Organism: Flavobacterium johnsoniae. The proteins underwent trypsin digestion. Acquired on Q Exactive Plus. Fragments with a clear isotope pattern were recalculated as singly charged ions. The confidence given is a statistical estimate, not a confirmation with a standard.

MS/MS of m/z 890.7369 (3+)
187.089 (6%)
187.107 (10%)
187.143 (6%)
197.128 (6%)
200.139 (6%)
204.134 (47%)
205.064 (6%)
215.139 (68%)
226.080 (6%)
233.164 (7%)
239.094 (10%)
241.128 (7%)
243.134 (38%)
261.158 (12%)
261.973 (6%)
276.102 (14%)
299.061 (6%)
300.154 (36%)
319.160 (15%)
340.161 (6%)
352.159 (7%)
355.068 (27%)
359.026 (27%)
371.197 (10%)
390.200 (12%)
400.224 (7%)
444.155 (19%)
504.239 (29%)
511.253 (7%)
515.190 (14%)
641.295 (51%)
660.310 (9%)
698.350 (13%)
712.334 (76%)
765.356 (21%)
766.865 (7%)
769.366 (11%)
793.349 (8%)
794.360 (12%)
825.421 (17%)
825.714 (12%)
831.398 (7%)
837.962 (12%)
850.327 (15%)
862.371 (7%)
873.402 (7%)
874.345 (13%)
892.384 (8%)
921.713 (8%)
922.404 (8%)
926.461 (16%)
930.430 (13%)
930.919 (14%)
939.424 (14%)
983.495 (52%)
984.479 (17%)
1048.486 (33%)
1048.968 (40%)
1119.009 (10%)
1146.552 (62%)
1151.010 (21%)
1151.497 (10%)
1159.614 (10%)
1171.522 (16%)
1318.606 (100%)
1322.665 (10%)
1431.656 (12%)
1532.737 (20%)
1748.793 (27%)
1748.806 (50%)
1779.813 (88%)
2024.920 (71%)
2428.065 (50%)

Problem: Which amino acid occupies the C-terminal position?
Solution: Lysine (K)

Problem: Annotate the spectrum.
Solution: y2+ = 204.13; y3+ = 319.16; y4+ = 390.20; y5+ = 504.24; y6+ = 641.30; y7+ = 712.33; y8+ = 825.42; y9+ = 926.46; y10+ = 983.50; y11+ = 1146.55; y12+ = 1318.61; y14+ = 1532.74; y14++ = 766.87; y15++ = 831.40; y16+ = 1748.81; y17++ = 939.42; y18+ = 2024.92; y19++ = 1048.49; y23+ = 2428.07; b2+ = 243.13; b3+ = 300.15; b4+ = 371.20; b8+ = 793.35; b9+ = 922.40; y2-NH3+ = 187.11; y4-NH3++ = 187.09; y17-H2O++ = 930.43; y17-NH3++ = 930.92; b6-CH4SO+ = 511.25; a2+ = 215.14; a8+ = 765.36; GM[Oxidation] internal = 205.06; AGM[Oxidation] internal = 276.10

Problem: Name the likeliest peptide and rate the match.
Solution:
1) IEGAGM[Oxidation]AFESETID[Carbamidomethyl]YGTIAHNADGK - good

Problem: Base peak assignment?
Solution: Assignment for m/z 1318.606: y12+, i.e. the last 12 residues (DYGTIAHNADGK), charge 1+.

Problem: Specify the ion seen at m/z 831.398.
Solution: m/z 831.398: y15++, the last 15 residues (ETIDYGTIAHNADGK), charge 2+.